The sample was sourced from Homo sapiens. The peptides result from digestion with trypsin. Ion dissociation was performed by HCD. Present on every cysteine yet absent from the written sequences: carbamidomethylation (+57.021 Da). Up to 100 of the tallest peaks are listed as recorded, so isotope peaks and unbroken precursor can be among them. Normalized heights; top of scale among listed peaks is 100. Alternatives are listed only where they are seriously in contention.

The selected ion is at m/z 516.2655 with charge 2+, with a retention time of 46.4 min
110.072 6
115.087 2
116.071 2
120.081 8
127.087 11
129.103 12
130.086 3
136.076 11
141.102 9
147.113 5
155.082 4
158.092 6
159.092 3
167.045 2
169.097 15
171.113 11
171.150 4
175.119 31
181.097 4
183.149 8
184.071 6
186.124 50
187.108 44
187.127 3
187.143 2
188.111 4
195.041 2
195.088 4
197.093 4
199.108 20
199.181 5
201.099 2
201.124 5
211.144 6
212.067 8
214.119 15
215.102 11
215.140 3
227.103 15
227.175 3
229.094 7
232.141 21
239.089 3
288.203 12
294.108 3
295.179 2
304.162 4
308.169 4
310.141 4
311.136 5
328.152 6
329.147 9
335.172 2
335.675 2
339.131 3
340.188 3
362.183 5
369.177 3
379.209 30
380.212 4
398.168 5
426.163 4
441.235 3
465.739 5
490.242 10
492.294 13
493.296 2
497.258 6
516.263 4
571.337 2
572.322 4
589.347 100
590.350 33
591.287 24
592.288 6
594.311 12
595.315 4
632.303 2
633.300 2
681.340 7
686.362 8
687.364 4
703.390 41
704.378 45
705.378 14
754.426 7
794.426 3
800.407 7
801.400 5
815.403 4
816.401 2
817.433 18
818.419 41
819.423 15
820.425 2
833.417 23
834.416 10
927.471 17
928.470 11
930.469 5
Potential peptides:
  NVN[Deamidated]NPIFGR, 0.95
Modifications: deamidation on N3; Formula: C45H70N14O14; Calculated mass: 1030.5196 Da; Error: -3.0 ppm; Explained intensity: 52%; Backbone bonds with an ion: 7 of 8; Species: Homo sapiens; Observed mass: 1030.516 Da; Order taken from the database: N1-V2
Assigned peaks:
mz,ion
175.12,y1
232.14,y2
379.21,y3
492.29,y4
589.35,y5
295.18,y5^2
703.39,y6
818.42,y7
214.12,b2
329.15,b3
158.09,y1-NH3
362.18,y3-NH3
572.32,y5-NH3
686.36,y6-NH3
197.09,b2-NH3
311.14,b3-H2O
426.16,b4-NH3
186.12,a2
183.15,internal PI-CO
187.11,internal VN[Deamidated]-CO
211.14,internal PI
215.10,internal VN[Deamidated]
120.08,Imm-F
187.13,a2 M+1
188.11,internal VN[Deamidated]-CO M+1
380.21,y3 M+1
493.30,y4 M+1
590.35,y5 M+1
687.36,y6-NH3 M+1
819.42,y7 M+1
820.43,y7 M+2